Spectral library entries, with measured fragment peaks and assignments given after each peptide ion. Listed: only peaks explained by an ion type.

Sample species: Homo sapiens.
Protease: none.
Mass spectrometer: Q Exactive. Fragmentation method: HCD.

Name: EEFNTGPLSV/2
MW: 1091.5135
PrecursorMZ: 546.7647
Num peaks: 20
84.045 7 E-H2O immonium
86.097 100 L/I immonium
102.055 11 a1
118.086 35 y1
120.081 69 F immonium
187.108 10 y2-H2O
205.118 74 y2
231.097 8 a2
241.082 8 b2-H2O
259.092 9 b2
268.165 5 internal GPL
298.175 5 internal PLS
355.197 4 internal GPLS
472.277 4 y5
603.241 9 b5-H2O
660.263 12 b6-H2O
661.249 8 b6-NH3
678.271 14 b6
870.396 4 b8-H2O
871.382 7 b8-NH3
Match confidence: secure

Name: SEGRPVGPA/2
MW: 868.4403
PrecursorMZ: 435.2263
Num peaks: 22
70.066 51 P immonium
72.082 12 V immonium
84.045 4 E-H2O immonium
102.055 3 E immonium
127.087 4 internal GP-CO
155.081 14 internal GP
187.108 48 y2
189.087 61 a2
197.129 2 internal PV
214.130 3 internal GR
217.082 32 b2
244.129 28 y3
342.176 3 b7++
390.705 6 b8++
430.205 10 b4
440.251 5 y5
598.330 10 a6
626.326 23 b6
653.373 100 y7
683.347 51 b7
764.400 3 y8-H2O
782.415 6 y8
Match confidence: secure

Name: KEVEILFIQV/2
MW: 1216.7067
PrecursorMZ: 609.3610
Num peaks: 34
84.045 14 E-H2O immonium
84.081 12 K-NH3 immonium
86.097 100 L/I immonium
101.071 22 Q immonium
102.055 3 E immonium
118.087 11 y1
120.081 39 F immonium
228.134 44 y2-H2O
229.118 35 y2-NH3
240.132 2 b2-H2O
246.145 26 y2
258.146 3 b2
342.202 5 y3-NH3
356.714 3 b6++
357.214 5 b3
359.229 6 y3
374.244 4 internal ILF
389.217 5 internal FIQ
430.249 3 b7++
486.255 5 b4
503.287 3 internal EILF
571.347 4 a5
581.335 3 b5-H2O
599.340 18 b5
602.351 3 y5-NH3
684.431 3 a6
712.423 39 b6
831.498 5 a7
841.479 4 b7-H2O
859.492 76 b7
944.583 4 a8
954.568 2 b8-H2O
972.578 30 b8
1100.643 3 b9
Match confidence: secure

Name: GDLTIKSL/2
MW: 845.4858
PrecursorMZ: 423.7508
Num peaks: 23
60.045 3 S immonium
74.061 5 T immonium
84.081 9 K-NH3 immonium
86.097 100 L/I immonium
132.102 18 y1
145.061 5 a2
173.056 7 b2
201.125 4 y2-H2O
219.135 3 y2
258.146 2 a3
286.140 3 b3
328.721 3 y6-H2O++
337.726 2 y6++
343.235 2 internal TIK
347.229 11 y3
369.176 4 b4-H2O
387.187 3 b4
414.747 15 precursor-H2O++
430.267 2 internal TIKS
460.313 10 y4
543.352 2 y5-H2O
561.361 15 y5
674.447 2 y6
Match confidence: secure

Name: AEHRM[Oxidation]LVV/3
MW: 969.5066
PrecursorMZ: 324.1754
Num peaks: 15
72.082 100 V immonium
84.045 8 E-H2O immonium
86.097 59 L/I immonium
102.055 11 E immonium
110.072 6 H immonium
112.087 2 R-NH3 immonium
118.087 31 y1
173.092 6 a2
201.086 4 b2
247.628 3 b4++
321.145 26 b5++
377.686 32 b6++
427.220 4 b7++
641.278 4 b5
754.367 4 b6
Match confidence: probable